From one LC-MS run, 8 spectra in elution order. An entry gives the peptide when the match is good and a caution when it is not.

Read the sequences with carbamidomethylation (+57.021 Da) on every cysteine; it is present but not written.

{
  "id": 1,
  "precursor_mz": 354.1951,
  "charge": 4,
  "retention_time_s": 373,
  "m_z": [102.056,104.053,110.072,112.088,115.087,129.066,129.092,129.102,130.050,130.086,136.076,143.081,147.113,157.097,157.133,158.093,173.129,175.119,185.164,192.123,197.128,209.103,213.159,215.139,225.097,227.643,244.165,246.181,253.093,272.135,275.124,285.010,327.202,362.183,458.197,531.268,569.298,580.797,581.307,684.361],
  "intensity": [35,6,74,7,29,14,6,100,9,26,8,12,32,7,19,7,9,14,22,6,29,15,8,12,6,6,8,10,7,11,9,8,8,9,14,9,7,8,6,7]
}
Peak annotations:
m/z 147.113: y1
m/z 246.181: y2
m/z 192.123: y3(2+)
m/z 227.643: y4(2+)
m/z 569.298: y5
m/z 129.102: y1-H2O
m/z 130.086: y1-NH3
m/z 362.183: b3-H2O
m/z 102.056: a1
m/z 215.139: a2
m/z 110.072: immonium H
Peptide: EIHHSLKDAHVK [high]
Mods: none; Precursor mass error: -0.8 ppm; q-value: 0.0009

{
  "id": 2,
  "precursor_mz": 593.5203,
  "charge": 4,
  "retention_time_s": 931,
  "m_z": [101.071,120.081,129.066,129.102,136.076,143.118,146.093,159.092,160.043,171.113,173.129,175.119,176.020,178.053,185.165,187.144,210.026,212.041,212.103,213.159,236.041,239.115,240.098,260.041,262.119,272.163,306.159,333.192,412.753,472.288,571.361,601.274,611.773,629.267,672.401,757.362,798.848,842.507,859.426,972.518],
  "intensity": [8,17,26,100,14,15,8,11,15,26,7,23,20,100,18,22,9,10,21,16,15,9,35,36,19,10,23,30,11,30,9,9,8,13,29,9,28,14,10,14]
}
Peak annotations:
m/z 175.119: y1
m/z 306.159: y2
m/z 611.773: y9(2+)
m/z 798.848: y12(2+)
m/z 239.115: b2-H2O
m/z 240.098: b2-NH3
m/z 629.267: b6-H2O
m/z 757.362: b7-H2O
m/z 101.071: a1
m/z 262.119: GGF internal
m/z 333.192: GFK internal
m/z 120.081: immonium F
m/z 136.076: immonium Y
Peptide: QQEGGFKPNYMENREQEMR [low]

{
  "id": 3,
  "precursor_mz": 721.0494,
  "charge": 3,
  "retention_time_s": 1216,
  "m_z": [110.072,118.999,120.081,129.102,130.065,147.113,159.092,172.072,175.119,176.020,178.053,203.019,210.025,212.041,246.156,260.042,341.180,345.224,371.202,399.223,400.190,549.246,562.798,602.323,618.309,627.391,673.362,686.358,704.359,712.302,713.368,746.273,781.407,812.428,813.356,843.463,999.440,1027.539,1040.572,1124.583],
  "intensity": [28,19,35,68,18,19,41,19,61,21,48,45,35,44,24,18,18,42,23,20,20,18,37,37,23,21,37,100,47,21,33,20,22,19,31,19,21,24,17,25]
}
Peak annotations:
m/z 175.119: y1
m/z 246.156: y2
m/z 602.323: y6
m/z 673.362: y7
m/z 843.463: y9
Peptide: KGVKYEAPQTTDGLAGALDAR [high]
Mods: none; Precursor mass error: +4.1 ppm; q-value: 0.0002

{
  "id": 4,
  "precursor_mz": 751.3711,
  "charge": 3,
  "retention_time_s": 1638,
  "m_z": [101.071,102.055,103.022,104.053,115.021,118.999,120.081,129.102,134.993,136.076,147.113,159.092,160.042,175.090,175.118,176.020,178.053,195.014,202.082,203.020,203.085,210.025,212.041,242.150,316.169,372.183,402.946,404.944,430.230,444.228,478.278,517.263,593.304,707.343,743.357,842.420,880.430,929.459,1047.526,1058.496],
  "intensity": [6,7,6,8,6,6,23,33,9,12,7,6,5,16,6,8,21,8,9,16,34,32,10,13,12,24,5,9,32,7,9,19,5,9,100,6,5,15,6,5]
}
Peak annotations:
m/z 147.113: y1
m/z 430.230: y4
m/z 517.263: y5
m/z 743.357: y7
m/z 372.183: y7(2+)
m/z 842.420: y8
m/z 929.459: y9
m/z 1058.496: y10
m/z 203.085: b2
m/z 316.169: b3
m/z 444.228: b4
m/z 1047.526: b9
m/z 129.102: y1-H2O
m/z 175.090: a2
m/z 242.150: IQ internal
m/z 101.071: immonium Q
m/z 102.055: immonium E
m/z 104.053: immonium M
m/z 120.081: immonium F
Peptide: MAIQVDKFNFESVPESPGEK [very high]
Mods: none; Precursor mass error: +3.7 ppm; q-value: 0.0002

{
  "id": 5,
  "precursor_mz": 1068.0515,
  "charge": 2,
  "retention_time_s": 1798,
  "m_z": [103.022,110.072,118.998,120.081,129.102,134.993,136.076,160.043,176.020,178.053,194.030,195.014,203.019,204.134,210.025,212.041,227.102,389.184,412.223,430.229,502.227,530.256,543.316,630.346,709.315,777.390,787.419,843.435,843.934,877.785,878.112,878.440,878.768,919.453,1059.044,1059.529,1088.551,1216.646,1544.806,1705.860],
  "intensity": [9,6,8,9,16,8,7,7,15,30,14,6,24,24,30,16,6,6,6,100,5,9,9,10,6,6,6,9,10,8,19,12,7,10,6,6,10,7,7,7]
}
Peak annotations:
m/z 204.134: y2
m/z 430.229: y4
m/z 543.316: y5
m/z 630.346: y6
m/z 1088.551: y10
m/z 1216.646: y11
m/z 1544.806: y14
m/z 919.453: b9
m/z 1705.860: b16
m/z 129.102: y1-H2O
m/z 412.223: y4-H2O
m/z 502.227: b5-H2O
m/z 1059.044: prec-H2O(2+)
m/z 1059.529: prec-NH3(2+)
m/z 227.102: PE internal
m/z 120.081: immonium F
Peptide: DGFSLASQLKSEELSLPEGK [high]
Mods: none; Precursor mass error: +4.2 ppm; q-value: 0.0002

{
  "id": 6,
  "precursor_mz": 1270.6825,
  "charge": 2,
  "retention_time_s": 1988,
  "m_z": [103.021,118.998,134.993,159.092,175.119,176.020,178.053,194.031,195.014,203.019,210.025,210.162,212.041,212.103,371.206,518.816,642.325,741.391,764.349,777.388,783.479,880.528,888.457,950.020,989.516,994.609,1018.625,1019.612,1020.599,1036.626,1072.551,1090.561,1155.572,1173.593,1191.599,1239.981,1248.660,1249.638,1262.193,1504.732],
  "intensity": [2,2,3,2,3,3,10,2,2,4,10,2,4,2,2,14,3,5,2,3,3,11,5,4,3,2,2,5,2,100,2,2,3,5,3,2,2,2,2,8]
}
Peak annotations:
m/z 175.119: y1
m/z 783.479: y7
m/z 1036.626: y9
m/z 950.020: y17(2+)
m/z 371.206: b3
m/z 642.325: b6
m/z 741.391: b7
m/z 888.457: b8
m/z 989.516: b9
m/z 1090.561: b10
m/z 1191.599: b11
m/z 1504.732: b14
m/z 1018.625: y9-H2O
m/z 1019.612: y9-NH3
m/z 1072.551: b10-H2O
m/z 1173.593: b11-H2O
m/z 159.092: immonium W
Peptide: LAWVGDVFTTTPTDPRPLTSPLR [high]
Mods: none; Precursor mass error: +2.7 ppm; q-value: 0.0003

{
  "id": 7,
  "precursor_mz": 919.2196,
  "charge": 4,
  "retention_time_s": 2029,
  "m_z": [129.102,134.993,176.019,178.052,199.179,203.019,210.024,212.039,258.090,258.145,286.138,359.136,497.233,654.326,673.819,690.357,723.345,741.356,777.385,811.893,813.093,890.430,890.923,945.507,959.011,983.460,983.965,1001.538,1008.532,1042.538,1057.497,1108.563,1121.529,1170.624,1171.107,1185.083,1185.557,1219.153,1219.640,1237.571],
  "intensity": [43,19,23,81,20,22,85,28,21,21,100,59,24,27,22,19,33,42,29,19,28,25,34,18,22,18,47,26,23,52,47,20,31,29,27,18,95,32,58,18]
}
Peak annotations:
m/z 1042.538: y8
m/z 1170.624: y9
m/z 1219.153: y20(2+)
m/z 813.093: y20(3+)
m/z 258.090: b2
m/z 359.136: b3
m/z 654.326: b6
m/z 741.356: b7
m/z 1237.571: b12
m/z 129.102: y1-H2O
m/z 723.345: b7-H2O
m/z 286.138: PST internal
m/z 497.233: PPSTN internal
Peptide: CPTPVVSPPSTNPPSEPKEFLIEKPMPFLFYK [high]
Mods: only the fixed ones; Precursor mass error: -3.2 ppm; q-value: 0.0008

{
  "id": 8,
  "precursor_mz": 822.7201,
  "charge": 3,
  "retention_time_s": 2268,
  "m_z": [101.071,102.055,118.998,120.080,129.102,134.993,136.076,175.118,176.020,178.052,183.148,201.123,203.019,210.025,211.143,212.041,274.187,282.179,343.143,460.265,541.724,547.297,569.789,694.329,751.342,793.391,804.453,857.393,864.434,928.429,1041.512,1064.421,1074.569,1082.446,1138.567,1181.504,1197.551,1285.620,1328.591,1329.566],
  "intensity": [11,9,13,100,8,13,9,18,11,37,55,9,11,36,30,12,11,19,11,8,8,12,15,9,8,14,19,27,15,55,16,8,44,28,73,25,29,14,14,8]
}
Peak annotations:
m/z 175.118: y1
m/z 274.187: y2
m/z 460.265: y3
m/z 547.297: y4
m/z 694.329: y5
m/z 857.393: y6
m/z 928.429: y7
m/z 1041.512: y8
m/z 1138.567: y9
m/z 569.789: y9(2+)
m/z 1285.620: y10
m/z 201.123: b2
m/z 751.342: b6
m/z 1082.446: b9
m/z 541.724: b9(2+)
m/z 1181.504: b10
m/z 1328.591: b11
m/z 793.391: y6-CH4SO
m/z 864.434: y7-CH4SO
m/z 1074.569: y9-CH4SO
m/z 343.143: b3-H2O
m/z 1064.421: b9-H2O
m/z 183.148: PI-CO internal
m/z 211.143: PI internal
m/z 282.179: PIA internal
m/z 102.055: immonium E
m/z 120.080: immonium F
m/z 136.076: immonium Y
Peptide: LSCKDFDSEVFPIAYM[Oxidation]SWVR [very high]
Mods: oxidation on M16; Precursor mass error: -0.4 ppm; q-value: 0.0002

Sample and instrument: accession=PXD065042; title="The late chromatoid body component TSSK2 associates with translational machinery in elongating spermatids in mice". Sample origin: Mus musculus. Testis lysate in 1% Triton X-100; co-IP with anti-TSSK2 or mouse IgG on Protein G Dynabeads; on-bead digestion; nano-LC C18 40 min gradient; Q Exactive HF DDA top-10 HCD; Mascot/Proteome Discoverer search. Sample conditions: strain: C57BL/6; material: testis lysate; treatment: anti-TSSK2 immunoprecipitation; extract: co-immunoprecipitation on Protein G beads. The peptides result from digestion with trypsin. Tandem mass spectra were obtained on Q Exactive HF by means of HCD fragmentation.